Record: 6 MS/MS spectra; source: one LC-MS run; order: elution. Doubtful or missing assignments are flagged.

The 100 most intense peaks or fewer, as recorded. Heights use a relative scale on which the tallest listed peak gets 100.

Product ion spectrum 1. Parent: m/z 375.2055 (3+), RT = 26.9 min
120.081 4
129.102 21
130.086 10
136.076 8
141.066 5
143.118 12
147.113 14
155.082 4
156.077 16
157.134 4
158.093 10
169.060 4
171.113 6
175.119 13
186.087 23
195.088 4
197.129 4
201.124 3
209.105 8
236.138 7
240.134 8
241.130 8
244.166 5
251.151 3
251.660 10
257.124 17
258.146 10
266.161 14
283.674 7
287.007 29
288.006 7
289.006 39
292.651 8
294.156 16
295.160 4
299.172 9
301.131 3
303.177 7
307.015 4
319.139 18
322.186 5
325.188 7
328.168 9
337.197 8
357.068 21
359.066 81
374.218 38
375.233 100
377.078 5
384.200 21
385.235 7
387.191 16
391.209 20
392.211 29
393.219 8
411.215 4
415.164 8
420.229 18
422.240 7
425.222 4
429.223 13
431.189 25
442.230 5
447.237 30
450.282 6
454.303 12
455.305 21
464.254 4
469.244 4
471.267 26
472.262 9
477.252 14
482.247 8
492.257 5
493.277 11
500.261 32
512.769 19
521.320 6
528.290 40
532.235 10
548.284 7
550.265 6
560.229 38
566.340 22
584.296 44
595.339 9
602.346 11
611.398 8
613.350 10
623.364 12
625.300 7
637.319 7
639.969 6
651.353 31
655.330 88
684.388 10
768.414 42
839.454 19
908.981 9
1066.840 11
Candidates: {"VANALAHKYH": "confident, 99%"}
Modified residues: none
Chemical formula: C51H78N16O13
Theoretical neutral mass: 1122.5934 Da
Ions assigned: 136.076 [imm Y], 143.118 [a(2)], 156.077 [y(1)], 171.113 [b(2)], 257.124 [int. ANA], 292.651 [y(4) 2+], 299.172 [int. NAL], 301.131 [y(2)-H2O], 319.139 [y(2)], 322.186 [int. LAH], 328.168 [y(5) 2+], 337.197 [int. AHK], 420.229 [y(7) 2+], 429.223 [y(3)-H2O], 447.237 [y(3)], 450.282 [int. LAHK], 477.252 [y(8) 2+], 500.261 [int. AHKY], 512.769 [y(9) 2+], 584.296 [y(4)], 655.330 [y(5)], 768.414 [y(6)], 839.454 [y(7)]

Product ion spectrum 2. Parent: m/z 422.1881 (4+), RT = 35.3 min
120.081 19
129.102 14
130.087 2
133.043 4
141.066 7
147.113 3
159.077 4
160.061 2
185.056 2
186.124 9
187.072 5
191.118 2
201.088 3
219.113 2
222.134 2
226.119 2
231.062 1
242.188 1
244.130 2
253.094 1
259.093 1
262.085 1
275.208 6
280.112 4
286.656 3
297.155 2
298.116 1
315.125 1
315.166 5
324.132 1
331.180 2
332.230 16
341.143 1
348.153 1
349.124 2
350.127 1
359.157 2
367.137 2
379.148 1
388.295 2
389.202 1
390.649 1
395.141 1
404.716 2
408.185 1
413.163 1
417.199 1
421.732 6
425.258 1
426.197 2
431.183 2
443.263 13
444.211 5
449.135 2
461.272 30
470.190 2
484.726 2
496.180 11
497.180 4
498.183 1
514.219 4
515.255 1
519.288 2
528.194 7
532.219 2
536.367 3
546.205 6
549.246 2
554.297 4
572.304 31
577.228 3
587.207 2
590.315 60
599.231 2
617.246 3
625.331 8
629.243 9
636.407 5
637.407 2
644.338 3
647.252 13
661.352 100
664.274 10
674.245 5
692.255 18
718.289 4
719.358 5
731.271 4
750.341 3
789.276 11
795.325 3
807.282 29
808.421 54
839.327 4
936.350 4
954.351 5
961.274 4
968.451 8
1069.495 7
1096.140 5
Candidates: {"ADDK[Carboxymethyl]ETC[Carbamidomethyl]FAEEGKK": "likely, 70%"}
Ions assigned: 120.081 [imm F], 129.102 [y(1)-H2O], 130.087 [y(1)-NH3], 133.043 [imm C(cam)], 147.113 [y(1)], 159.077 [a(2)], 186.124 [int. GK], 187.072 [b(2)], 191.118 [int. FA-CO], 201.088 [int. AE], 219.113 [int. FA], 222.134 [y(4)-H2O 2+], 231.062 [int. DD], 259.093 [int. EE], 262.085 [int. TC[Carbamidomethyl]], 275.208 [y(2)], 286.656 [y(5)-H2O 2+], 297.155 [int. EGK-H2O], 315.166 [int. EGK], 331.180 [y(6) 2+], 332.230 [y(3)], 348.153 [int. FAE], 404.716 [y(7) 2+], 417.199 [int. K[Carboxymethyl]ET], 443.263 [y(4)-H2O], 444.211 [int. EEGK], 461.272 [y(4)], 470.190 [b(4)-H2O], 484.726 [y(8) 2+], 546.205 [int. DDK[Carboxymethyl]E], 572.304 [y(5)-H2O], 577.228 [int. K[Carboxymethyl]ETC[Carbamidomethyl]], 590.315 [y(5)], 599.231 [b(5)-H2O], 617.246 [b(5)], 661.352 [y(6)], 718.289 [b(6)], 750.341 [y(12) 2+], 808.421 [y(7)], 968.451 [y(8)], 1069.495 [y(9)]

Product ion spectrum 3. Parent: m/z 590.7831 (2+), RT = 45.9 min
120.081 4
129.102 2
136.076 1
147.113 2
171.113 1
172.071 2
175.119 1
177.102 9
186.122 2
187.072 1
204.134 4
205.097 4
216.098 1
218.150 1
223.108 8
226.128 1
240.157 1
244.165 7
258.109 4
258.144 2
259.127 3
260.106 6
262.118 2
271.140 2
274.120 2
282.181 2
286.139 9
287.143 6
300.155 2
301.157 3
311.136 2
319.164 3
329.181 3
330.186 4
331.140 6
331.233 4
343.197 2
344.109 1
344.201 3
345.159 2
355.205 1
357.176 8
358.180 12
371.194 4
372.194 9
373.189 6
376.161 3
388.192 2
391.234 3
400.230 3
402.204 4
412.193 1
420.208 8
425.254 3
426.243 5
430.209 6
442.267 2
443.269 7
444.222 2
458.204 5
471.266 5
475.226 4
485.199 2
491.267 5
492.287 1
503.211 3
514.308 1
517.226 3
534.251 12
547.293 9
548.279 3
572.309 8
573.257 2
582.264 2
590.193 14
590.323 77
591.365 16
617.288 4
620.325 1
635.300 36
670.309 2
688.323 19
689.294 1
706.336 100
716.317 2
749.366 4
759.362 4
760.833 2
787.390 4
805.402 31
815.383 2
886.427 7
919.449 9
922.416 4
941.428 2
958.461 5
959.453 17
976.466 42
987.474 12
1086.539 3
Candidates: {"GFGNVATNTDGK": "confident, 99%"}
Modified residues: none
Chemical formula: C49H77N15O19
Theoretical neutral mass: 1179.5520 Da
Species: Homo sapiens
Ions assigned: 120.081 [imm F], 129.102 [y(1)-H2O], 147.113 [y(1)], 171.113 [int. VA], 172.071 [int. GN], 177.102 [a(2)], 186.122 [y(2)-H2O], 204.134 [y(2)], 205.097 [b(2)], 216.098 [int. TN], 262.118 [b(3)], 271.140 [int. GNV], 319.164 [y(3)], 345.159 [y(7)-NH3 2+], 376.161 [b(4)], 420.208 [y(4)], 458.204 [b(5)-NH3], 475.226 [b(5)], 517.226 [y(5)-NH3], 534.251 [y(5)], 582.264 [prec-NH3 2+], 617.288 [y(6)-H2O], 635.300 [y(6)], 688.323 [y(7)-H2O], 706.336 [y(7)], 787.390 [y(8)-H2O], 805.402 [y(8)], 919.449 [y(9)], 958.461 [y(10)-H2O], 976.466 [y(10)]

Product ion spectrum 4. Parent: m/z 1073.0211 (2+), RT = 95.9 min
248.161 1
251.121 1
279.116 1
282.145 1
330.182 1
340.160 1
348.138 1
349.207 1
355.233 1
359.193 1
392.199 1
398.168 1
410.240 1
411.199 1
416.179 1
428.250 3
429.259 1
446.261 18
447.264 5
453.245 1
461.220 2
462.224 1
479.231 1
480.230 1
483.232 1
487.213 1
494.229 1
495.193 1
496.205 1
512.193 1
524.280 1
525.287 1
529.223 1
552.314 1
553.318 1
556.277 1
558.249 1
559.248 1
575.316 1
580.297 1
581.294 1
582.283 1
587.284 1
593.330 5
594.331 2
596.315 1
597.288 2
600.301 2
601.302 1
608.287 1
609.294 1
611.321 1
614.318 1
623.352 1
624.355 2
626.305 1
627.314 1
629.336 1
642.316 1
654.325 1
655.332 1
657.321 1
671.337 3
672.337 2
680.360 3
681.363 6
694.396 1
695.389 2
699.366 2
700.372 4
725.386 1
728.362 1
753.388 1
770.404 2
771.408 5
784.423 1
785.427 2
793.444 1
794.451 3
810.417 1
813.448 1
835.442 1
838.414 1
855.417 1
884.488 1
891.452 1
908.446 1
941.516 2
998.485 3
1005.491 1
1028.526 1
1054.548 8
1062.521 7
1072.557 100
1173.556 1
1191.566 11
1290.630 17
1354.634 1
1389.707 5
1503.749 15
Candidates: {"LGEDNINVVEGNE[Dehydrated]QFISASK": "unlikely, 15%", "LGEDNINVVEGNEQFIS[Dehydrated]ASK": "unlikely, 10%", "LGEDNINVVEGNEQFISAS[Dehydrated]K": "unlikely, 10%"}
The peaks do not settle the modification site.
Ions assigned under the best match: 282.145 [b(3)-H2O], 359.193 [int. ISAS], 512.193 [b(5)-NH3], 529.223 [b(5)], 587.284 [y(11)-H2O 2+], 614.318 [a(6)], 642.316 [b(6)], 855.417 [b(8)], 891.452 [y(8)], 1005.491 [y(9)], 1062.521 [y(10)], 1173.556 [y(11)-H2O], 1191.566 [y(11)], 1290.630 [y(12)], 1389.707 [y(13)], 1503.749 [y(14)]

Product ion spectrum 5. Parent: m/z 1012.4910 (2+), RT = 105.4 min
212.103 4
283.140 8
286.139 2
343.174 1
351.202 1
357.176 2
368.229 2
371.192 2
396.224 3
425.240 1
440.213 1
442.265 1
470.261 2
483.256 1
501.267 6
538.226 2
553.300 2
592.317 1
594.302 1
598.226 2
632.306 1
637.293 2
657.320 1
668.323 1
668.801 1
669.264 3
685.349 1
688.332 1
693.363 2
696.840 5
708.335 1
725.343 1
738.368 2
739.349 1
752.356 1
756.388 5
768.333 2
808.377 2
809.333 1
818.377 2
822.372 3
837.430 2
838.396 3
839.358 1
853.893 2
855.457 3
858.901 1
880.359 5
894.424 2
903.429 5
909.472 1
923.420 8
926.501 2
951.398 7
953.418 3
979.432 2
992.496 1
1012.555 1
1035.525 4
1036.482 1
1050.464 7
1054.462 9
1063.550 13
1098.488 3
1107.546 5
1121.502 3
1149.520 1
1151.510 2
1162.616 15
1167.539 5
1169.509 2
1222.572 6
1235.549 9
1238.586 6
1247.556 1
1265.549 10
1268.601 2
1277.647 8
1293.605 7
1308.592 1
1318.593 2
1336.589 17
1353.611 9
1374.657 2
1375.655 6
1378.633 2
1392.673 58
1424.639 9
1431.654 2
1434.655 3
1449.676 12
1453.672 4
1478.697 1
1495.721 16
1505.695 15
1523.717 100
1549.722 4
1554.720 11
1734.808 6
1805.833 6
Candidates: {"VADALTNAVAHVDDMPNALS": "confident, 99%"}
Modified residues: none
Chemical formula: C85H138N24O31S
Theoretical neutral mass: 2022.9681 Da
Species: Homo sapiens
Ions assigned: 212.103 [int. PN], 283.140 [int. PNA], 286.139 [b(3)], 357.176 [b(4)], 371.192 [int. ADAL], 396.224 [int. PNAL], 442.265 [a(5)], 470.261 [b(5)], 483.256 [y(5)-H2O], 501.267 [y(5)], 553.300 [b(6)-H2O], 632.306 [y(6)], 668.323 [b(7)-NH3], 685.349 [b(7)], 688.332 [b(14)-NH3 2+], 696.840 [b(14) 2+], 756.388 [b(8)], 855.457 [b(9)], 858.901 [b(17)-H2O 2+], 894.424 [b(18)-H2O 2+], 903.429 [b(18) 2+], 909.472 [b(10)-NH3], 926.501 [b(10)], 1063.550 [b(11)], 1098.488 [y(10)], 1151.510 [y(11)-H2O], 1162.616 [b(12)], 1268.601 [y(12)], 1277.647 [b(13)], 1374.657 [b(14)-H2O], 1375.655 [b(14)-NH3], 1392.673 [b(14)], 1453.672 [y(14)], 1495.721 [a(15)], 1505.695 [b(15)-H2O], 1523.717 [b(15)], 1554.720 [y(15)], 1734.808 [b(17)], 1805.833 [b(18)]

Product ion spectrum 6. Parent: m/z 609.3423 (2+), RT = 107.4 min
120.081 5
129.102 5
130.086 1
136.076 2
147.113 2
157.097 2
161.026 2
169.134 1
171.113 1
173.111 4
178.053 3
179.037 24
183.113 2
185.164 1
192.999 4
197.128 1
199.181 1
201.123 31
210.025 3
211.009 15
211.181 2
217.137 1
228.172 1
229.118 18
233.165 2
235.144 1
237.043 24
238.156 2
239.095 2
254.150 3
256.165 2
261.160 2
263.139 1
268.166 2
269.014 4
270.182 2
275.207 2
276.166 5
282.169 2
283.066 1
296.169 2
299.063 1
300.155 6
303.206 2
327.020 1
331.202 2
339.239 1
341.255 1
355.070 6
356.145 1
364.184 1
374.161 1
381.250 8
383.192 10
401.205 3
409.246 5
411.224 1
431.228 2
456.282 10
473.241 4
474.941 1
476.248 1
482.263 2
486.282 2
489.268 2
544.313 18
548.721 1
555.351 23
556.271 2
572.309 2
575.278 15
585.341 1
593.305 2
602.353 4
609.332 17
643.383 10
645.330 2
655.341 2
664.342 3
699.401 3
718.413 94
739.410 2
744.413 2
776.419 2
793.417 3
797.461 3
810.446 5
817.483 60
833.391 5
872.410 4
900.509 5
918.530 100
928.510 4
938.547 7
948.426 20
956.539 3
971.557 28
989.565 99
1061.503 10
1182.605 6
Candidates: {"DLATVYVD[Dehydrated]VLK": "likely, 70%"}
Ions assigned: 129.102 [y(1)-H2O], 130.086 [y(1)-NH3], 136.076 [imm Y], 147.113 [y(1)], 201.123 [a(2)], 229.118 [b(2)], 235.144 [int. VY-CO], 263.139 [int. VY], 300.155 [b(3)], 341.255 [y(3)-H2O], 364.184 [int. TVY], 383.192 [b(4)-H2O], 401.205 [b(4)], 409.246 [y(7) 2+], 456.282 [y(4)], 482.263 [b(5)-H2O], 486.282 [y(9)-H2O 2+], 555.351 [y(5)], 645.330 [b(6)-H2O], 718.413 [y(6)], 817.483 [y(7)], 918.530 [y(8)], 971.557 [y(9)-H2O], 989.565 [y(9)]

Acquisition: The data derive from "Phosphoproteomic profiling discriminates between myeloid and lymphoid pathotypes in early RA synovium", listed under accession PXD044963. The sample material stems from Homo sapiens. Pilot study testing whether label-free phosphoproteome and total proteome profiling of small pre-treatment synovial biopsies from treatment-naive early rheumatoid arthritis patients can distinguish histological pathotypes and active kinase signalling. Eight biopsies were analysed, four of lymphoid and four of myeloid pathotype, and phosphosites were also correlated with clinical scores. The sample: material: synovial tissue biopsy; clinical group: rheumatoid arthritis, lymphoid pathotype; treatment: none (treatment-naive); extract: total proteome. The digestion used trypsin. Measured on Q Exactive.